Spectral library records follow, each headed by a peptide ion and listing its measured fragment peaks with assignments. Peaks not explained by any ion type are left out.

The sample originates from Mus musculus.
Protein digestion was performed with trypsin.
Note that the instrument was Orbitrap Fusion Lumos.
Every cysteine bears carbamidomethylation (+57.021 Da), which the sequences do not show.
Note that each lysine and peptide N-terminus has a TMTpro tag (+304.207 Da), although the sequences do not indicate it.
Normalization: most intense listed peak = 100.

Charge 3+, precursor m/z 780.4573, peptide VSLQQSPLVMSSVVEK
peak 101.071 / 22.00 <Imm-Q>
peak 183.150 / 46.89 <internal PL-CO>
peak 198.089 / 15.16 <internal QS-H2O>
peak 211.145 / 51.74 <internal PL>
peak 216.099 / 9.36 <internal QS>
peak 257.127 / 5.89 <internal QQ>
peak 298.177 / 15.10 <internal SPL>
peak 305.216 / 27.06 <intact tag>
peak 310.213 / 24.84 <internal PLV>
peak 376.291 / 10.84 <a1>
peak 397.246 / 6.93 <internal SPLV>
peak 404.285 / 37.99 <b1>
peak 451.323 / 85.67 <y1>
peak 473.307 / 10.00 <b2-H2O>
peak 491.317 / 36.60 <b2>
peak 562.355 / 11.49 <y2-H2O>
peak 576.406 / 8.72 <a3>
peak 580.366 / 86.98 <y2>
peak 586.394 / 11.31 <b3-H2O>
peak 604.401 / 72.00 <b3>
peak 679.434 / 94.57 <y3>
peak 704.462 / 10.46 <a4>
peak 732.461 / 97.68 <b4>
peak 778.504 / 18.83 <y4>
peak 832.527 / 6.04 <a5>
peak 860.520 / 55.68 <b5>
peak 865.534 / 19.92 <y5>
peak 919.559 / 14.84 <a6>
peak 929.541 / 49.64 <b6-H2O>
peak 947.553 / 100.00 <b6>
peak 952.562 / 20.80 <y6>
peak 1083.606 / 11.47 <y7>
peak 1157.690 / 17.89 <b8>
Conf.: secure

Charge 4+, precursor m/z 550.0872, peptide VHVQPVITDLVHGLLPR
peak 101.072 / 14.40 <Imm-Q>
peak 110.072 / 100.00 <Imm-H>
peak 169.134 / 24.86 <internal PV-CO>
peak 175.120 / 8.57 <y1>
peak 195.088 / 6.58 <internal HG>
peak 197.130 / 20.38 <internal PV>
peak 255.147 / 12.62 <y2-NH3>
peak 271.176 / 36.26 <b2²⁺>
peak 272.173 / 14.10 <y2>
peak 305.217 / 17.94 <intact tag>
peak 308.175 / 5.88 <internal HGL>
peak 310.213 / 4.28 <internal PVI>
peak 312.156 / 4.50 <internal ITD-H2O>
peak 320.711 / 7.99 <b3²⁺>
peak 325.191 / 3.79 <internal VQP>
peak 330.167 / 9.14 <internal ITD>
peak 346.715 / 22.01 <y6²⁺>
peak 376.289 / 8.56 <a1>
peak 384.742 / 30.56 <b4²⁺>
peak 404.284 / 54.32 <b1>
peak 421.255 / 7.95 <internal HGLL>
peak 433.264 / 6.64 <b5²⁺>
peak 482.802 / 8.84 <b6²⁺>
peak 513.351 / 8.83 <a2>
peak 541.344 / 48.37 <b2>
peak 555.363 / 41.86 <y5>
peak 617.372 / 5.18 <y11²⁺>
peak 640.416 / 15.57 <b3>
peak 647.386 / 11.62 <b9²⁺>
peak 692.422 / 40.62 <y6>
peak 768.470 / 18.01 <b4>
peak 791.493 / 12.59 <y7>
peak 904.579 / 7.85 <y8>
peak 1019.612 / 6.25 <y9>
peak 1120.653 / 13.37 <y10>
peak 1233.745 / 8.56 <y11>
Conf.: secure

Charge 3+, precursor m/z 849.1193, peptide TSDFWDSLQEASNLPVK
peak 101.071 / 8.71 <Imm-Q>
peak 120.081 / 21.04 <Imm-F>
peak 159.092 / 33.30 <Imm-W>
peak 202.084 / 6.25 <internal SN>
peak 242.152 / 4.31 <internal LQ>
peak 258.112 / 5.50 <internal QE>
peak 302.115 / 6.76 <internal WD>
peak 305.217 / 16.04 <intact tag>
peak 324.226 / 5.64 <y3²⁺>
peak 406.265 / 8.97 <b1>
peak 451.322 / 59.28 <y1>
peak 550.391 / 11.57 <y2>
peak 608.323 / 37.30 <b3>
peak 647.443 / 100.00 <y3>
peak 755.393 / 61.72 <b4>
peak 760.523 / 6.85 <y4>
peak 941.478 / 13.51 <b5>
peak 1056.509 / 23.80 <b6>
peak 1125.525 / 18.05 <b7-H2O>
peak 1143.525 / 17.11 <b7>
peak 1228.622 / 4.86 <a8>
peak 1238.617 / 5.54 <b8-H2O>
peak 1256.629 / 7.90 <b8>
Conf.: secure

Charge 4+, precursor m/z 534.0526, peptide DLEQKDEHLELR
peak 101.071 / 37.52 <Imm-Q>
peak 102.055 / 45.76 <Imm-E>
peak 110.072 / 100.00 <Imm-H>
peak 158.094 / 18.02 <y1-NH3>
peak 175.120 / 44.59 <y1>
peak 223.157 / 9.14 <internal HL-CO>
peak 249.098 / 23.76 <internal EH-H2O>
peak 251.153 / 10.30 <internal HL>
peak 267.110 / 9.95 <internal EH>
peak 271.179 / 13.15 <y2-NH3>
peak 288.204 / 73.58 <y2>
peak 305.216 / 39.98 <intact tag>
peak 334.199 / 24.61 <y5²⁺>
peak 389.717 / 7.14 <y6-H2O²⁺>
peak 417.248 / 33.14 <y3>
peak 420.243 / 84.36 <b1>
peak 530.332 / 75.09 <y4>
peak 548.339 / 7.17 <internal KD>
peak 662.371 / 46.77 <b3>
peak 667.391 / 50.60 <y5>
peak 669.381 / 26.88 <b6²⁺>
peak 672.389 / 9.33 <y8²⁺>
peak 676.397 / 7.46 <internal QKD>
peak 677.384 / 8.53 <internal KDE>
peak 733.905 / 18.78 <b7²⁺>
peak 734.408 / 19.31 <b7²⁺ M+1>
peak 790.433 / 10.00 <b4>
peak 796.434 / 26.70 <y6>
peak 911.456 / 33.53 <y7>
Conf.: secure

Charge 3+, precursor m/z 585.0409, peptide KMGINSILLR
peak 175.120 / 100.00 <y1>
peak 305.216 / 35.96 <intact tag>
peak 463.298 / 27.40 <b3²⁺>
peak 576.861 / 14.15 <b5²⁺>
peak 620.374 / 48.10 <b6²⁺>
peak 676.928 / 21.90 <b7²⁺>
peak 885.561 / 26.50 <y8>
peak 1016.607 / 36.45 <y9>
Conf.: secure

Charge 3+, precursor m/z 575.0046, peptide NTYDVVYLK
peak 136.076 / 67.04 <Imm-Y>
peak 279.098 / 3.82 <internal YD>
peak 305.217 / 5.11 <intact tag>
peak 419.259 / 10.06 <b1>
peak 451.322 / 47.05 <y1>
peak 520.305 / 20.94 <b2>
peak 564.407 / 28.17 <y2>
peak 683.371 / 7.29 <b3>
peak 727.472 / 17.58 <y3>
peak 798.397 / 100.00 <b4>
peak 869.478 / 4.15 <a5>
peak 897.470 / 31.23 <b5>
peak 996.541 / 8.44 <b6>
Conf.: secure